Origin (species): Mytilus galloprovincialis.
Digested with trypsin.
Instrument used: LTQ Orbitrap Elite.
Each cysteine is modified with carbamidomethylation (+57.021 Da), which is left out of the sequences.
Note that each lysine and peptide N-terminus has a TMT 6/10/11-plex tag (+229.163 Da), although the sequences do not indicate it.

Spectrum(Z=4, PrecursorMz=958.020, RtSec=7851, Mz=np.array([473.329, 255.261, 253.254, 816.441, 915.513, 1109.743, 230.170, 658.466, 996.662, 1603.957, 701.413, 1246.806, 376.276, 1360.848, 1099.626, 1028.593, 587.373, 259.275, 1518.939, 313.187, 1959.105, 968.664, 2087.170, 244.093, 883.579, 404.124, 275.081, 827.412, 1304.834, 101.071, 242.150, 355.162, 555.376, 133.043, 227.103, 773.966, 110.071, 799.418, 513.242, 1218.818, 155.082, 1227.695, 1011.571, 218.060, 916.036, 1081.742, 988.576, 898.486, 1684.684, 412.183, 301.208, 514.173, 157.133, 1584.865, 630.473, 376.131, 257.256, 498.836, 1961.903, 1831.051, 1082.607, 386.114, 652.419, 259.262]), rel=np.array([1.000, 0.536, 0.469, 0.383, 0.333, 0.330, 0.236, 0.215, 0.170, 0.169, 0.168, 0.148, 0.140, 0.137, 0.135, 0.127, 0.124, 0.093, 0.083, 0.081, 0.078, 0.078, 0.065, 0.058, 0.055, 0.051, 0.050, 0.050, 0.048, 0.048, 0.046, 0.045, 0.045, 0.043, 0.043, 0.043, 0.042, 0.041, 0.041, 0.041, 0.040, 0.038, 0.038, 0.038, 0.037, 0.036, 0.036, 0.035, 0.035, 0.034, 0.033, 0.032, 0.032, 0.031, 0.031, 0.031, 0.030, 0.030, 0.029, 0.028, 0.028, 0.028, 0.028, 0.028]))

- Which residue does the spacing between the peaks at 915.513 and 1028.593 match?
  The separation is 113.080, consistent with leucine or isoleucine (L/I) at residue mass 113.084.

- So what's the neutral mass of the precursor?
  Subtract 1.00728 from the m/z and multiply the result by 4: 3828.051 Da.

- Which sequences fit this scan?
  AKPQILHGGWGPEQQCGGELQALVDNNPK - very high, 99%

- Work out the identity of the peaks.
  101.071 = Imm-Q; 110.071 = Imm-H; 133.043 = Imm-C(cam); 155.082 = internal-GP; 218.060 = internal-CG; 227.103 = internal-PE; 230.170 = cleaved tag; 242.150 = internal-QI; 244.093 = internal-GGE; 275.081 = internal-CGG; 301.208 = b1; 313.187 = internal-LQA; 355.162 = internal-PEQ; 376.276 = y1; 404.124 = internal-CGGE; 412.183 = internal-GPEQ; 473.329 = y2; 498.836 = b5^2+; 555.376 = b6^2+; 587.373 = y3; 630.473 = a2; 652.419 = b8^2+; 658.466 = b2; 701.413 = y4; 773.966 = b10^2+; 799.418 = y5-NH3; 816.441 = y5; 883.579 = b4; 898.486 = y6-NH3; 915.513 = y6; 968.664 = a5; 996.662 = b5; 1011.571 = y7-NH3; 1028.593 = y7; 1082.607 = y8-NH3; 1099.626 = y8; 1109.743 = b6; 1218.818 = a7; 1227.695 = y9; 1246.806 = b7; 1360.848 = b9; 1603.957 = b11

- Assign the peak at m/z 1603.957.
  m/z 1603.957 corresponds to b11, i.e. the first 11 residues (AKPQILHGGWG), charge 1+.

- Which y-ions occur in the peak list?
  y1, y2, y3, y4, y5, y6, y7, y8 and y9.

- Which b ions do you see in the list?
  b1, b2, b4, b5, b6, b7, b8, b9, b10 and b11.

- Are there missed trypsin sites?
  Count: 0.